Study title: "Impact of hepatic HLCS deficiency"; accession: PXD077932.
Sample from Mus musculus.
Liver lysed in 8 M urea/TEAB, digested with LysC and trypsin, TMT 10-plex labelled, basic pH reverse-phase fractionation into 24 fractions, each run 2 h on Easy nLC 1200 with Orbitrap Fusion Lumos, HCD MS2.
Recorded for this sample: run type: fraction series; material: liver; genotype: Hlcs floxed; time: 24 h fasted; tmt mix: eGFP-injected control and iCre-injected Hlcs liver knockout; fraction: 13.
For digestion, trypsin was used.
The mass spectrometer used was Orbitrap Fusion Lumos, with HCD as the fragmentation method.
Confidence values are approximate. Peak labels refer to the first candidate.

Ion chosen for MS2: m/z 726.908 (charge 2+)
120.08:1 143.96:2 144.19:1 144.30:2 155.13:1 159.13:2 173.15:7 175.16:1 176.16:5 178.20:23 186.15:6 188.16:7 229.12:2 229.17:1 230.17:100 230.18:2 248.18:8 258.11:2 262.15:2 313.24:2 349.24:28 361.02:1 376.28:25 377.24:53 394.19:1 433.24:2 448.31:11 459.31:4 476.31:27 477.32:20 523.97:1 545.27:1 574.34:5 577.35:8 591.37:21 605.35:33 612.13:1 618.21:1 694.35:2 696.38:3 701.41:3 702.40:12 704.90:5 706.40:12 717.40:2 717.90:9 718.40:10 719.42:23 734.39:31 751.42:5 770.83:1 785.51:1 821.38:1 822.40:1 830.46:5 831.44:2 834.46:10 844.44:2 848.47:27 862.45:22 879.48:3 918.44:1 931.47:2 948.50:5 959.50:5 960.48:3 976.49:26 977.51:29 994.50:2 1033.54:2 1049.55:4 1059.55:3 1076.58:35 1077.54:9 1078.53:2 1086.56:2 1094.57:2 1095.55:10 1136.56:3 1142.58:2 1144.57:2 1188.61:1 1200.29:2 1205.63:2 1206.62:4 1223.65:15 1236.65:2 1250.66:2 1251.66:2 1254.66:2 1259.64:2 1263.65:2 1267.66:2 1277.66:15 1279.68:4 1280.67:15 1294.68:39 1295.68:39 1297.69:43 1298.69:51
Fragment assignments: 376.28 -> y1 +K(tmt), 477.32 -> y2 +T, 591.37 -> y3 +N, 719.42 -> y4 +Q, 848.47 -> y5 +E, 977.51 -> y6 +E, 1076.58 -> y7 +V, 377.24 -> b1 +(tmt)-F, 476.31 -> b2 +V, 605.35 -> b3 +E, 734.39 -> b4 +E, 862.45 -> b5 +Q, 976.49 -> b6 +N, 1077.54 -> b7 +T, 459.31 -> y2-H2O, 574.34 -> y3-NH3, 701.41 -> y4-H2O, 702.40 -> y4-NH3, 830.46 -> y5-H2O, 831.44 -> y5-NH3, 959.50 -> y6-H2O, 960.48 -> y6-NH3, 844.44 -> b5-H2O, 349.24 -> a1, 448.31 -> a2, 577.35 -> a3, 706.40 -> a4, 834.46 -> a5, 948.50 -> a6, 1049.55 -> a7, 717.90 -> precursor-H2O^2+, 718.40 -> precursor-NH3^2+, 229.12 -> VE internal, 258.11 -> EQ internal, 120.08 -> imm. F, 230.17 -> whole tag
What it could be:
- (tmt)-FVEEQNTK(tmt) (prob. 0.99)
Modifications: a TMT 6/10/11-plex tag on the N-terminus and a TMT 6/10/11-plex tag on K8 | Share of listed intensity explained: 62% | Backbone bonds with an ion: 7 of 7 | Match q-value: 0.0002 | Source protein: Synapse-associated protein 1 (Syap1, Q9D5V6) | Protein positions: 125-132 | Residues whose order the peaks leave open: none